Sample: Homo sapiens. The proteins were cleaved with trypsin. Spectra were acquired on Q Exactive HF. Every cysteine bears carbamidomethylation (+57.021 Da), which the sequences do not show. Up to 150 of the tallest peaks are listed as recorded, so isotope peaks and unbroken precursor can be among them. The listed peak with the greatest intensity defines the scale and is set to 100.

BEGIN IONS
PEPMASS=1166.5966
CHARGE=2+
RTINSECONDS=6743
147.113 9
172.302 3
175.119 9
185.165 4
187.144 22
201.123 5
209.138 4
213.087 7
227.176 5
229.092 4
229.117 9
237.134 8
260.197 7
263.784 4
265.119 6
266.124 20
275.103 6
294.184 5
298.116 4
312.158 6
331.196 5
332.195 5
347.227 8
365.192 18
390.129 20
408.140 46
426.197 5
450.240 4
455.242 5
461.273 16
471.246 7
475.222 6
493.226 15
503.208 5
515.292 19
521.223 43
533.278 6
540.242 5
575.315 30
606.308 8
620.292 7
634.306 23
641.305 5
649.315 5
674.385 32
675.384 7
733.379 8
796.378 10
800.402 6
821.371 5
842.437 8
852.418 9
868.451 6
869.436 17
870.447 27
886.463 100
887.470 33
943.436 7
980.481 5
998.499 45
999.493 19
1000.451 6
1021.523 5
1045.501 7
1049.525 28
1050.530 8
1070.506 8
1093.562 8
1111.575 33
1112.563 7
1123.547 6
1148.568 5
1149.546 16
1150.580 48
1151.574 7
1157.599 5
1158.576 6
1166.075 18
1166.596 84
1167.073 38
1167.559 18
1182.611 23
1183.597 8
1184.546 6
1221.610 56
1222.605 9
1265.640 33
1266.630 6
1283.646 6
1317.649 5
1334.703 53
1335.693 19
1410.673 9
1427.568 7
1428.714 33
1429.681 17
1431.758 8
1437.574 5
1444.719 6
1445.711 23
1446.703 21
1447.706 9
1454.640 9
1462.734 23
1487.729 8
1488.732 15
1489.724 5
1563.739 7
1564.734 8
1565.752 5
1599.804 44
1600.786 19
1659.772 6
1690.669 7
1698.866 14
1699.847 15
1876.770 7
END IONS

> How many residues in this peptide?
Peptide length = 20 residues.

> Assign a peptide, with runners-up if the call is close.
EYDLIVHQLATYPDVNNSIK
Match probability: 0.99

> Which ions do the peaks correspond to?
y1 = 147.113 | y2 = 260.197 | y3 = 347.227 | y4 = 461.273 | y5 = 575.315 | y6 = 674.385 | y8 = 886.463 | y9 = 1049.525 | y10 = 1150.580 | y11 = 1221.610 | y12 = 1334.703 | y13 = 1462.734 | y14 = 1599.804 | y14^2 = 800.402 | y15 = 1698.866 | b3 = 408.140 | b4 = 521.223 | b5 = 634.306 | b6 = 733.379 | b7 = 870.447 | b8 = 998.499 | b9 = 1111.575 | b10 = 1182.611 | b11 = 1283.646 | b19^2 = 1093.562 | y8-H2O = 868.451 | y8-NH3 = 869.436 | y12-NH3 = 1317.649 | y13-H2O = 1444.719 | y13-NH3 = 1445.711 | b2-H2O = 275.103 | b3-H2O = 390.129 | b4-H2O = 503.208 | b7-H2O = 852.418 | b8-H2O = 980.481 | b11-H2O = 1265.640 | b12-H2O = 1428.714 | b12-NH3 = 1429.681 | a2 = 265.119 | a4 = 493.226 | a7 = 842.437 | parent-H2O^2 = 1157.599 | parent^2 = 1166.596 | internal SI = 201.123 | internal VH-CO = 209.138 | internal PD = 213.087 | internal LI = 227.176 | internal NN = 229.092 | internal DL = 229.117 | internal VH = 237.134 | internal HQ = 266.124 | internal PDV = 312.158 | internal VHQ = 365.192 | internal PDVN = 426.197 | internal YPDV = 475.222 | internal PDVNN = 540.242 | y6 iso1 = 675.384 | y8 iso1 = 887.470 | y9 iso1 = 1050.530 | y10 iso1 = 1151.574 | y11 iso1 = 1222.605 | y13-NH3 iso1 = 1446.703 | y13-NH3 iso2 = 1447.706

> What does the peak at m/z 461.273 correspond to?
m/z 461.273 is assigned as y4, that is, the last 4 residues (NSIK), charge 1+.

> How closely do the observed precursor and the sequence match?
The computed m/z is 1166.5946; the error is therefore +1.7 ppm.

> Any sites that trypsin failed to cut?
No site was missed.

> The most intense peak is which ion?
That peak, m/z 886.463, is y8: the last 8 residues (PDVNNSIK), charge 1+.